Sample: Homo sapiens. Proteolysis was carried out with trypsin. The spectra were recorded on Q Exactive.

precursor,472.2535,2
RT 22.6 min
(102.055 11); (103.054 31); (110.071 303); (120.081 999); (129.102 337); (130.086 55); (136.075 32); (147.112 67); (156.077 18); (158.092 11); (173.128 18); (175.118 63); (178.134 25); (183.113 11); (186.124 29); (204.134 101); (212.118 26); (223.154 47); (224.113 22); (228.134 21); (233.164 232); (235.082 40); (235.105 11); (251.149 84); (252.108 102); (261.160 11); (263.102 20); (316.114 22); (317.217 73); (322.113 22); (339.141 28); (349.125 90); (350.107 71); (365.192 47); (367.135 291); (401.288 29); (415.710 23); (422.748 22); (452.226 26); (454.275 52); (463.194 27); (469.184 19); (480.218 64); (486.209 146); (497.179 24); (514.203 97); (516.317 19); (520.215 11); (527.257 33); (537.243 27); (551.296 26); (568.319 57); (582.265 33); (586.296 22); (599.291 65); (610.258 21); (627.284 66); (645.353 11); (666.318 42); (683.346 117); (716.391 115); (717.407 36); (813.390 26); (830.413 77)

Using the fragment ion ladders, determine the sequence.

The precursor at m/z 472.2535 with charge 2+ has a neutral mass of 942.492 Da.

y series, C-terminal residue first, counted from water plus a proton (19.018):
y1 147.112: +128.094 = K
y2 204.134: +57.022 = G
y3 317.217: +113.083 = L/I
y4 454.275: +137.058 = H
y5 568.319: +114.044 = N
y6 683.346: +115.027 = D
y7 830.413: +147.067 = F
Last y ion to MH+: 113.09 = L/I

Starting from a proton (1.007), the b series reads from the N-terminus:
b2 261.160: +260.153 = a gap that fits F + L/I (order open)
b(n) 627.284: +366.124 = residues not identified by this step
The last b ion falls 298.21 short of MH+ minus water, which corresponds to residues not identified by this step

For the matched peptide, LFDNHLGK, the calculated mass is 942.492 Da. Caveat: nothing in these steps tells L from I.

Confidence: secure, 99%
Ions assigned:
Imm-H 110.071
Imm-F 120.081
y1-H2O 129.102
y1-NH3 130.086
y1 147.112
y2-H2O 186.124
y2 204.134
int. HL-CO 223.154
int. NH-CO 224.113
a2 233.164
int. FD-CO 235.105
int. HL 251.149
int. NH 252.108
b2 261.160
int. FD 263.102
y3 317.217
int. NHL 365.192
int. DNH 367.135
y7 2+ 415.710
y4 454.275
int. DNHL 480.218
int. FDNH 514.203
y5-NH3 551.296
y5 568.319
a5 599.291
b5-NH3 610.258
b5 627.284
y6-NH3 666.318
y6 683.346
y7-NH3 813.390
y7 830.413